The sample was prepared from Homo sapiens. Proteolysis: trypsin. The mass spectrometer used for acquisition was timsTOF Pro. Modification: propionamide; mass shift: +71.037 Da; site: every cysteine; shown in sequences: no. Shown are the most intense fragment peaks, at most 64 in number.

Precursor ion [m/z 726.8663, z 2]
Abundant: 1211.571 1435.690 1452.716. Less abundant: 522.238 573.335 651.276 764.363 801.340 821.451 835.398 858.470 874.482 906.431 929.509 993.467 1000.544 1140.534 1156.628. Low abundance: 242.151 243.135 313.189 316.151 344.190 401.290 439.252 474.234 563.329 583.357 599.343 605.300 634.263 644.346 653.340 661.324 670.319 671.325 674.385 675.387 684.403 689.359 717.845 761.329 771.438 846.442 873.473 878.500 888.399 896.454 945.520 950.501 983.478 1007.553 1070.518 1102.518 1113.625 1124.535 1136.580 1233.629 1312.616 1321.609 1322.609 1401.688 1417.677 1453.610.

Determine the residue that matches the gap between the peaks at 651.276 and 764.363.
Spacing 113.087 -> leucine or isoleucine (L/I), residue mass 113.084.

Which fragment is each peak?
b2 242.15, b3 313.19, y4 522.24, y5 651.28, y12-H2O 2+ 661.32, y12 2+ 670.32, b7 689.36, precursor-H2O 2+ 717.85, y6 764.36, y7 835.40, y8 906.43, y9 993.47, y10 1140.53, y11 1211.57, y12-H2O 1321.61, y12-NH3 1322.61, precursor 1452.72

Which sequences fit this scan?
LQAFSAAIESCNK [almost certain]

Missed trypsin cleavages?
There are none.